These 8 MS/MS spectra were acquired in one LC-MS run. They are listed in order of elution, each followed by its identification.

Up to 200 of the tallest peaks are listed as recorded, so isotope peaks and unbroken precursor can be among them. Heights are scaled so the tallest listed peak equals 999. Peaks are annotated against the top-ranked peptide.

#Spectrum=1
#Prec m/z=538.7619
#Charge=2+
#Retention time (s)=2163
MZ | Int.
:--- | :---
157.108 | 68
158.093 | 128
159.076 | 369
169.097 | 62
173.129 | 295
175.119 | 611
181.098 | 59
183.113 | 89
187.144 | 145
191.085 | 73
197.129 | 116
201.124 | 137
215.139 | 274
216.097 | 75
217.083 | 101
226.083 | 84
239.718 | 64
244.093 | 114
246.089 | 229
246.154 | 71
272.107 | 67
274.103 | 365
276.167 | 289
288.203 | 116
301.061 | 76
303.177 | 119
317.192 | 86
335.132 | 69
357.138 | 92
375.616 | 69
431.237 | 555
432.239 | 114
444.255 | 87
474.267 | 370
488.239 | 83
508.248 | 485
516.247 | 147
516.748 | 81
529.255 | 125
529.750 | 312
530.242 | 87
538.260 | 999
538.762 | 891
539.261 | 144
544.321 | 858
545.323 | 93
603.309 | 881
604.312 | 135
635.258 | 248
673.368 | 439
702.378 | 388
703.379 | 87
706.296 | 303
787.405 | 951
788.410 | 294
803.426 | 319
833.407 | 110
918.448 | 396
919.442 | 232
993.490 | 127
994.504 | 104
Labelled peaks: 175.119 (y1 +R); 246.154 (y2 +A); 317.192 (y3 +A); 431.237 (y4 +N); 544.321 (y5 +I); 673.368 (y6 +E); 787.405 (y7 +N); 918.448 (y8 +M); 159.076 (b2 +AS); 157.108 (y1-H2O); 158.093 (y1-NH3); 272.107 (b3-H2O); 538.762 (parent²⁺); 216.097 (internal NE-CO); 226.083 (internal NE-H2O); 244.093 (internal NE); 246.089 (internal MN); 432.239 (y4 iso1); 539.261 (parent²⁺ iso1); 545.323 (y5 iso1); 788.410 (y7 iso1)
Top candidate: ASMNEINAAR
Posterior probability: 0.99
Calculated mass: 1075.5080 Da
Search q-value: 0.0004
Measured neutral mass: 1075.509 Da
Residues the ladder does not order: A1-S2

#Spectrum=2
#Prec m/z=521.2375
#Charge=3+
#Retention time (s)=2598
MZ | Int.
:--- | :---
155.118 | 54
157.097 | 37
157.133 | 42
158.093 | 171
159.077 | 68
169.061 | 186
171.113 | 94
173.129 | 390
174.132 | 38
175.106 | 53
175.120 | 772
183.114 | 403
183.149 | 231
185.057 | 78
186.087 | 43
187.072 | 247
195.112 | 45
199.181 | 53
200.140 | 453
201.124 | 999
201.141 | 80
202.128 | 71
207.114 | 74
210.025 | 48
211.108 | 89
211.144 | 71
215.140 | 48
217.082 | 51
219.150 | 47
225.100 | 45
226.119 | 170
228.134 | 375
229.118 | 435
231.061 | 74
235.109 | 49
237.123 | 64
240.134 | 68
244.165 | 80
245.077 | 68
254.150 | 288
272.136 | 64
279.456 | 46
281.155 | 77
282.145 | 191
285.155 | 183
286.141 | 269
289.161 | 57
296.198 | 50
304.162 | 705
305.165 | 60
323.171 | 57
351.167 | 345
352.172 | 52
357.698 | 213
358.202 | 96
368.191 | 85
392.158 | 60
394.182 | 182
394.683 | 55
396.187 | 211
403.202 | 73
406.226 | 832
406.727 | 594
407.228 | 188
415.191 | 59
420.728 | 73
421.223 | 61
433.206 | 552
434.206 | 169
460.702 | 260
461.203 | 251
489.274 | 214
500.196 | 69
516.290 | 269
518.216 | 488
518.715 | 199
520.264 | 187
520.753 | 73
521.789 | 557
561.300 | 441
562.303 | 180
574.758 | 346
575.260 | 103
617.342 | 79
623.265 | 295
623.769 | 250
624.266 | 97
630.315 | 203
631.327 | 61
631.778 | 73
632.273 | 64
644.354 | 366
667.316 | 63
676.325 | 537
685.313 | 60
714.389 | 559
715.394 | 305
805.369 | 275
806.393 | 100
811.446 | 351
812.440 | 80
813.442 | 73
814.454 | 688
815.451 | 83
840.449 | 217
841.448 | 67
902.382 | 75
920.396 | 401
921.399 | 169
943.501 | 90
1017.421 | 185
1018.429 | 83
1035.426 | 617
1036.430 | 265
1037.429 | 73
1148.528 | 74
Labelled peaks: 175.120 (y1 +R); 304.162 (y2 +E); 433.206 (y3 +E); 561.300 (y4 +K); 281.155 (y4²⁺); 676.325 (y5 +D); 805.369 (y6 +E); 920.396 (y7 +D); 460.702 (y7²⁺); 1035.426 (y8 +D); 518.216 (y8²⁺); 574.758 (y9²⁺ +L); 631.778 (y10²⁺ +N); 187.072 (b2 +EG); 158.093 (y1-NH3); 415.191 (y3-H2O); 394.182 (y6-H2O²⁺); 902.382 (y7-H2O); 1017.421 (y8-H2O); 623.265 (y10-NH3²⁺); 169.061 (b2-H2O); 282.145 (b3-H2O); 396.187 (b4-H2O); 159.077 (a2); 171.113 (internal GL); 200.140 (internal LN-CO); 201.124 (internal LD-CO); 217.082 (internal DE-CO); 228.134 (internal LN); 229.118 (internal LD); 231.061 (internal DD); 245.077 (internal DE); 285.155 (internal GLN); 201.141 (internal LN-CO iso1); 202.128 (internal LD-CO iso1); 305.165 (y2 iso1); 394.683 (y6-H2O²⁺ iso1); 434.206 (y3 iso1); 461.203 (y7²⁺ iso1); 518.715 (y8²⁺ iso1); 562.303 (y4 iso1); 575.260 (y9²⁺ iso1); 623.769 (y10-NH3²⁺ iso1); 624.266 (y10-NH3²⁺ iso2); 921.399 (y7 iso1); 1018.429 (y8-H2O iso1); 1036.430 (y8 iso1); 1037.429 (y8 iso2)
Top candidate: EGLNLDDEDKEER
Posterior probability: 0.99
Calculated mass: 1560.6904 Da
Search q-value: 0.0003
Measured neutral mass: 1560.691 Da
Residues the ladder does not order: E1-G2

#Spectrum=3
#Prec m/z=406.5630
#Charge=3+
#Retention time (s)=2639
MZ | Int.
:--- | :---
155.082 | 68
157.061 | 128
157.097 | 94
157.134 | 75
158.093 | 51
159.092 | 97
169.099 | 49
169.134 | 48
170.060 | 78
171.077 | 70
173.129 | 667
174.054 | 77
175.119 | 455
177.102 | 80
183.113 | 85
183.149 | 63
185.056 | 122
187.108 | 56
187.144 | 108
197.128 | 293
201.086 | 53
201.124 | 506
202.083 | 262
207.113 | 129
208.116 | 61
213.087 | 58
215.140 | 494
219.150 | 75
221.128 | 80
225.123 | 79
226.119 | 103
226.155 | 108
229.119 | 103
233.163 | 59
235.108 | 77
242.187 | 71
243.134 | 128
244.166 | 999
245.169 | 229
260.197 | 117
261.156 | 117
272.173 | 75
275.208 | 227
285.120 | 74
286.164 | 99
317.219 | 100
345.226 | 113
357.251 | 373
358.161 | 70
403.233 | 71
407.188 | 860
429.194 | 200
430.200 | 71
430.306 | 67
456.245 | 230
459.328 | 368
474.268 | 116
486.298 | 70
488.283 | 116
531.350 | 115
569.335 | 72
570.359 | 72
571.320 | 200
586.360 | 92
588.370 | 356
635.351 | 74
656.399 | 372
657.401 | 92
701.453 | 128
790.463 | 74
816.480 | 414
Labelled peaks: 275.208 (y2 +KK); 459.328 (y4 +AI); 588.370 (y5 +E); 701.453 (y6 +I); 816.480 (y7 +D); 202.083 (b2 +SN); 570.359 (y5-H2O); 185.056 (b2-NH3); 285.120 (b3-H2O)
Top candidate: SNTVDIEAIKK
Posterior probability: 0.99
Calculated mass: 1216.6663 Da
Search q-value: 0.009
Measured neutral mass: 1216.667 Da
Residues the ladder does not order: S1-N2, T3-V4, A8-I9

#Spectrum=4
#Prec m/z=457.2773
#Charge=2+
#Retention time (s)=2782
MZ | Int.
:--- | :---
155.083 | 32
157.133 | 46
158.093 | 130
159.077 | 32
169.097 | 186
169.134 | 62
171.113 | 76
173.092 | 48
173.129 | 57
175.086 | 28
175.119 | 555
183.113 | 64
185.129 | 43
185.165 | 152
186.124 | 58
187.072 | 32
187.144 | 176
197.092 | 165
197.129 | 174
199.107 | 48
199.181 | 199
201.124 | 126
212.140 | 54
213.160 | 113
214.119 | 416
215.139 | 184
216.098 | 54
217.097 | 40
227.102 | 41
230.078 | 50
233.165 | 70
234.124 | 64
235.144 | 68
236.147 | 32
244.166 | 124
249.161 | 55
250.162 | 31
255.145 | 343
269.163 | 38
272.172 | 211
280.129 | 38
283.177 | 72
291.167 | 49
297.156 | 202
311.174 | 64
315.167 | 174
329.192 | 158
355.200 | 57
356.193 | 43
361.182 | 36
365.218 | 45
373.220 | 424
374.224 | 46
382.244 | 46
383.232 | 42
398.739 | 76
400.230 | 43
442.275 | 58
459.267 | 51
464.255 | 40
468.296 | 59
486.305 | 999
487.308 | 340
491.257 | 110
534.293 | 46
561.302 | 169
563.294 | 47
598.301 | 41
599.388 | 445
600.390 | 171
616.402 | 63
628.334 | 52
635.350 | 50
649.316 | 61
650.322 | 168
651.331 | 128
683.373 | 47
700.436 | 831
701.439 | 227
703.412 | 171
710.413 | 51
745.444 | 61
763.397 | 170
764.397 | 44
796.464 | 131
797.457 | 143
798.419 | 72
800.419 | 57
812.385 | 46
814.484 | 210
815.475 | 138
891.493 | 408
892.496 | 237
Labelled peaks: 175.119 (y1 +R); 272.172 (y2 +P); 373.220 (y3 +T); 486.305 (y4 +I); 599.388 (y5 +L); 700.436 (y6 +T); 814.484 (y7 +N); 214.119 (b2 +VN); 315.167 (b3 +T); 158.093 (y1-NH3); 255.145 (y2-NH3); 356.193 (y3-NH3); 468.296 (y4-H2O); 235.144 (y4-NH3²⁺); 796.464 (y7-H2O); 797.457 (y7-NH3); 398.739 (y7-H2O²⁺); 197.092 (b2-NH3); 297.156 (b3-H2O); 186.124 (a2); 171.113 (internal TP-CO); 187.144 (internal TL-CO); 197.129 (internal TL-H2O); 199.107 (internal TP); 215.139 (internal TL); 216.098 (internal NT); 374.224 (y3 iso1); 487.308 (y4 iso1); 600.390 (y5 iso1); 701.439 (y6 iso1)
Top candidate: VNTLITPR
Posterior probability: 0.99
Calculated mass: 912.5393 Da
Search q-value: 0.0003
Measured neutral mass: 912.540 Da
Residues the ladder does not order: none

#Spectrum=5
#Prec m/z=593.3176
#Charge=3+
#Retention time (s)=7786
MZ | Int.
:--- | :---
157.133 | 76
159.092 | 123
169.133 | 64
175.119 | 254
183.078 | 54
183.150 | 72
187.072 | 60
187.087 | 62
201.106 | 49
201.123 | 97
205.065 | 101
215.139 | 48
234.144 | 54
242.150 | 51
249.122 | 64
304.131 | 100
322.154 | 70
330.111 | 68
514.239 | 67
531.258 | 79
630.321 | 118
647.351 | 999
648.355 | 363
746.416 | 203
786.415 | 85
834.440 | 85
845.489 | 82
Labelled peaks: 175.119 (y1 +R); 647.351 (y5); 746.416 (y6 +V); 845.489 (y7 +V); 531.258 (b5); 630.321 (b6 +V); 786.415 (b8 +VG); 183.078 (b2-NH3); 330.111 (b3-NH3); 514.239 (b5-NH3); 205.065 (internal GM(ox)); 304.131 (internal VGM(ox)); 648.355 (y5 iso1)
Top candidate: QAM(ox)LAVVGM(ox)VVPEFVR
Posterior probability: 0.90
Calculated mass: 1776.9266 Da
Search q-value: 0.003
Measured neutral mass: 1776.931 Da
Residues the ladder does not order: Q1-A5, V7-G8, P12-V15

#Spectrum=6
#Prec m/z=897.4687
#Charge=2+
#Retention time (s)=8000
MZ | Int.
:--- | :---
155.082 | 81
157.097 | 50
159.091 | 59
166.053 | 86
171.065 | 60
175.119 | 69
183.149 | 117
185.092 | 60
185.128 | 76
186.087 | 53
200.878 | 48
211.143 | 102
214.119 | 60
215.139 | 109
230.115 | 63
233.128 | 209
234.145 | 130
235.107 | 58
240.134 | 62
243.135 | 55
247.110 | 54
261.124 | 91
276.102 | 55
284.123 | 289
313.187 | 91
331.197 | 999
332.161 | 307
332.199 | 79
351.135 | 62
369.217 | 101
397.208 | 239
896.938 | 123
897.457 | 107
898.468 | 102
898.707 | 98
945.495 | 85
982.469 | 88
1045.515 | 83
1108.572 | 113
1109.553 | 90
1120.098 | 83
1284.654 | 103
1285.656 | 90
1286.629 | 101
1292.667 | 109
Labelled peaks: 234.145 (y2 +SK); 331.197 (y3 +P); 1284.654 (y12); 211.143 (b2 +LP); 397.208 (b4 +GE); 1045.515 (b10); 313.187 (y3-H2O); 183.149 (a2); 284.123 (internal PGE); 332.199 (y3 iso1); 1285.656 (y12 iso1)
Top candidate: LPGELSYGLDFASIPSK
Posterior probability: 0.90
Calculated mass: 1792.9247 Da
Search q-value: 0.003
Measured neutral mass: 1792.923 Da
Residues the ladder does not order: L1-P2, G3-E4, S6-D10, F11-I14, S16-K17

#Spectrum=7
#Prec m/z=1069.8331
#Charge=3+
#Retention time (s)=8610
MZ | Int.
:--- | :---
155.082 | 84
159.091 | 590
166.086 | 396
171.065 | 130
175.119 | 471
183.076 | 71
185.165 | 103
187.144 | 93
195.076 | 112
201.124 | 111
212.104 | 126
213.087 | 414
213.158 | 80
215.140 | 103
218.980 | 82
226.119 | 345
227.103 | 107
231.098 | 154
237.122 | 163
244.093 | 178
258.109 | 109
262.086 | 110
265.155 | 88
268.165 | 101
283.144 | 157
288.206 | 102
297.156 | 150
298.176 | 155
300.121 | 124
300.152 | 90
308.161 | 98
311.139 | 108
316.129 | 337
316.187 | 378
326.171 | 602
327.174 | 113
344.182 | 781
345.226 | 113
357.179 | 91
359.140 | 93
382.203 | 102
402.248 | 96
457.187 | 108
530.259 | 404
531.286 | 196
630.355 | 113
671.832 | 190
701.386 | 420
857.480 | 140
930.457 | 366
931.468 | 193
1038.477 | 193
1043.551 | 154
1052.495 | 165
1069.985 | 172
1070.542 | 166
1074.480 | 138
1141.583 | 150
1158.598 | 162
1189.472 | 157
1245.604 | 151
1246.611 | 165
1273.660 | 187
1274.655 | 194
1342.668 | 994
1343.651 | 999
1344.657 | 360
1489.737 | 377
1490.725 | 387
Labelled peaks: 175.119 (y1 +R); 288.206 (y2 +I); 402.248 (y3 +N); 531.286 (y4 +E); 630.355 (y5 +V); 701.386 (y6 +A); 930.457 (y8 +ND); 1043.551 (y9 +I); 1158.598 (y10 +D); 1245.604 (y11 +S); 1342.668 (y12 +P); 671.832 (y12²⁺); 1489.737 (y13 +F); 231.098 (b2 +(ac)-TS); 344.182 (b3 +L); 530.259 (b4 +W); 1246.611 (b10); 213.087 (b2-H2O); 326.171 (b3-H2O); 316.187 (a3); 201.124 (internal SL); 226.119 (internal PQ); 244.093 (internal EN); 297.156 (internal PQA); 300.121 (internal PSD); 357.179 (internal ENI); 457.187 (internal PQAC(cam)); 159.091 (Imm-W); 327.174 (b3-H2O iso1)
Top candidate: (ac)-TSLWPQAC(cam)LFGNDADFPSDINDAVENIR
Posterior probability: 0.99
Calculated mass: 3206.4615 Da
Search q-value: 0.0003
Measured neutral mass: 3206.477 Da
Residues the ladder does not order: T1-S2, P5-F10, G11-D15, N21-D22

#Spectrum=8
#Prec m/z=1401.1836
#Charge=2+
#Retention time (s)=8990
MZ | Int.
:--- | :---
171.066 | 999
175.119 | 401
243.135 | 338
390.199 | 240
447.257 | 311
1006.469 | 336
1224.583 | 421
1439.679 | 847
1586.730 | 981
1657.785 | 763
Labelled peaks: 447.257 (y4); 1006.469 (y9); 1224.583 (y11 +FA); 1439.679 (y13 +SQ); 1586.730 (y14 +F); 1657.785 (y15 +A); 243.135 (b2 +LE)
Top candidate: LELAQFAELEAFSQFASDLDEATQK
Posterior probability: 0.90
Calculated mass: 2800.3443 Da
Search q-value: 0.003
Measured neutral mass: 2800.353 Da
Residues the ladder does not order: L1-E2, L3-E10, S13-Q14, F15-A16, S17-E21, A22-K25

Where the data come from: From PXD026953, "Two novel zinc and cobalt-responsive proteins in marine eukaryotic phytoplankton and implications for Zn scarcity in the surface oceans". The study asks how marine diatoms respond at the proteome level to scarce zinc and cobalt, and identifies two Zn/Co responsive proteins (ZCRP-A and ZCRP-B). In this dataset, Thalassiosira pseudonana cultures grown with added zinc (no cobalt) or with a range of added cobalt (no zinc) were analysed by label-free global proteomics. The sample: organism: Thalassiosira pseudonana; strain: CCMP1335; material: whole cells; treatment: cobalt added (no zinc); time: log phase; medium: EDTA-buffered trace metal seawater medium. Digestion of the proteins employed trypsin. Tandem mass spectra were obtained on Q Exactive.